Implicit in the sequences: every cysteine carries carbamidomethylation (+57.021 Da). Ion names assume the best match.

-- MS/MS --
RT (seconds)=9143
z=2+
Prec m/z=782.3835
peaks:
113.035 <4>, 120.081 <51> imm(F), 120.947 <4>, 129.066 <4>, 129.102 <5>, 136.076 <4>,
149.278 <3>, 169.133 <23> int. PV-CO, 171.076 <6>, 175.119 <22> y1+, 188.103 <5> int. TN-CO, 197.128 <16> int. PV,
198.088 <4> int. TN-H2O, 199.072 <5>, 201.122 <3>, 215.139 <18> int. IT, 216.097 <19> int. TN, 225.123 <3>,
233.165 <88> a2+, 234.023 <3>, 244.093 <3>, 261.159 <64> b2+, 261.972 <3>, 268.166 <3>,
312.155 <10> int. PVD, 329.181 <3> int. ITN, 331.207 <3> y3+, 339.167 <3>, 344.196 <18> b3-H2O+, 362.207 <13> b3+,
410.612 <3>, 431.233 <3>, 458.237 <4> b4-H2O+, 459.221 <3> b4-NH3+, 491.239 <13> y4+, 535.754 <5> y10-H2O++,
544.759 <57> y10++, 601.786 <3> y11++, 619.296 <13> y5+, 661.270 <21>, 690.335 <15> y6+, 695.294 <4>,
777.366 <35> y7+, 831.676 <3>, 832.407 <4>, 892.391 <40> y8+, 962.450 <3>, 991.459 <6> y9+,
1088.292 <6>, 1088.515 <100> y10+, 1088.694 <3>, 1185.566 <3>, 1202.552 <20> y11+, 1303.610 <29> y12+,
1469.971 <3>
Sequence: FITNPVDSAQCGVR - very high
Calculated mass: 1562.7511 Da; Cleavages seen: 11 of 13; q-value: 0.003; Measured neutral mass: 1562.752 Da; Stretches of unproven order: F1-I2, G12-V13

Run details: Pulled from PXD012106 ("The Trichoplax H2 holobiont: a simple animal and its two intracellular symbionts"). Species: Trichoplax sp. H2. The digesting enzyme was trypsin. The instrument was Q Exactive, and the fragmentation method was HCD.